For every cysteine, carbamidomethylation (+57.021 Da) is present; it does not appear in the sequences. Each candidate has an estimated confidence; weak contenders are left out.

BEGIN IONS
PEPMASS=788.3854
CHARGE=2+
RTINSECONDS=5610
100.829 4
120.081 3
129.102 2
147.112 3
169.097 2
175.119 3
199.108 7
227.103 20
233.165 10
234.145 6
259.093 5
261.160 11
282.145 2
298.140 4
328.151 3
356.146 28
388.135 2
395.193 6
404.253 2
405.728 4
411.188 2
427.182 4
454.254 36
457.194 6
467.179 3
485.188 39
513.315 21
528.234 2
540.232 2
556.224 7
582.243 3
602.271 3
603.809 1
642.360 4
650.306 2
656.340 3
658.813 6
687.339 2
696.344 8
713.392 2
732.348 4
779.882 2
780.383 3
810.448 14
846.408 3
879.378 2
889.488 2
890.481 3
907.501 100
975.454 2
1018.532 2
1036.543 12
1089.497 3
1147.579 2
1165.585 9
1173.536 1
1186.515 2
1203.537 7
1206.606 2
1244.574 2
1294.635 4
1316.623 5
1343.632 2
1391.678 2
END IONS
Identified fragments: 175.12 y1; 513.32 y4; 642.36 y5; 713.39 y6; 810.45 y7; 405.73 y7²⁺; 907.50 y8; 454.25 y8²⁺; 1036.54 y9; 1165.59 y10; 1294.64 y11; 1391.68 y12; 696.34 y12²⁺; 282.15 b3; 411.19 b4; 540.23 b5; 889.49 y8-H2O; 890.48 y8-NH3; 1018.53 y9-H2O; 1147.58 y10-H2O; 687.34 y12-H2O²⁺; 169.10 int(AP); 199.11 int(PE-CO); 227.10 int(PE); 259.09 int(EE); 298.14 int(APE); 356.15 int(PEE); 388.14 int(EEE); 395.19 int(EPPA); 427.18 int(APEE); 485.19 int(PEEE); 582.24 int(PEEEP)
Likeliest peptide: [Acetyl]-AAPEEEPPAEPQLR
Estimated confidence: secure, 99%
Modified residues: acetylation on the N-terminus; Backbone bonds with an ion: 10 of 13; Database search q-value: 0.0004; Protein: WD repeat-containing protein 55 (WDR55, A0A8V0YCA1); Protein positions: 2-15

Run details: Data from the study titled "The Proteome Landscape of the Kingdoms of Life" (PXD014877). Sample details: organism: Gallus gallus; fraction: high-pH fraction 7. Proteolysis was carried out with trypsin. The instrument in this experiment was Q Exactive; ions were fragmented by HCD.